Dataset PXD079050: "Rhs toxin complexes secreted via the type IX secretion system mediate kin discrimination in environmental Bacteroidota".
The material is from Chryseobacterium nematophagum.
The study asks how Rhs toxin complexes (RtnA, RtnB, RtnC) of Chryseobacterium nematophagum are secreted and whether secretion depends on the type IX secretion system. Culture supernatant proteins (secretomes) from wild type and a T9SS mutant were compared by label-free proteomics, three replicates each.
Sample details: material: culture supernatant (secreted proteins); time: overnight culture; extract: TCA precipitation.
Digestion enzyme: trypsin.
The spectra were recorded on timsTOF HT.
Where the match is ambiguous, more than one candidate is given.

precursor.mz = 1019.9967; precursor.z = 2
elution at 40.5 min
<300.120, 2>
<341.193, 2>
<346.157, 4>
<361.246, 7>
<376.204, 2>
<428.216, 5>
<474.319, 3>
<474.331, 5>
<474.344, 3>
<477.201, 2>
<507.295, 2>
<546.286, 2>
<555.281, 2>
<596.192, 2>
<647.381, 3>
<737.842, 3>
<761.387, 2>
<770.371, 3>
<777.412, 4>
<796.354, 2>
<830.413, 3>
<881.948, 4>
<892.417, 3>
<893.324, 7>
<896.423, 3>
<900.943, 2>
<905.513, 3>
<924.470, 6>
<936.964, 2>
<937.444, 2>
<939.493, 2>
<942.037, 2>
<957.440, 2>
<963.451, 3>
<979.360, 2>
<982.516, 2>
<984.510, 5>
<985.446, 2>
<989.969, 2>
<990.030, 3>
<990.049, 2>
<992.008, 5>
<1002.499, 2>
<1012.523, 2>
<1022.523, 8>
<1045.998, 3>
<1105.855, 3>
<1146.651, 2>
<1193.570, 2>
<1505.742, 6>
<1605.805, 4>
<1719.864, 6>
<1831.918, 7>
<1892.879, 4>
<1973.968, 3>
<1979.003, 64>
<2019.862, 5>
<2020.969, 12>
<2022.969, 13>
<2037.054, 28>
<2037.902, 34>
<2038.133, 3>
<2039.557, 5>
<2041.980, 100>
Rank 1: FGDNSGAEDAGLKMGDIITK
Conf.: fairly confident, 90%
Modified residues: none
Formula: C86H139N23O32S
Monoisotopic mass: 2037.9677 Da
Error: +5.5 ppm
Backbone bonds with an ion: 9 of 19
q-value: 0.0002
Measured neutral mass: 2037.979 Da
Stretches of unproven order: F1-D3, S5-D9, A10-L12, M14-D16
Interpreted peaks: 361.246 -> y3, 474.331 -> y4, 777.412 -> y7, 893.324 -> b9, 896.423 -> b18^2, 905.513 -> y8, 937.444 -> y19-H2O^2, 1146.651 -> y11, 1605.805 -> y16, 1719.864 -> y17, 1892.879 -> b19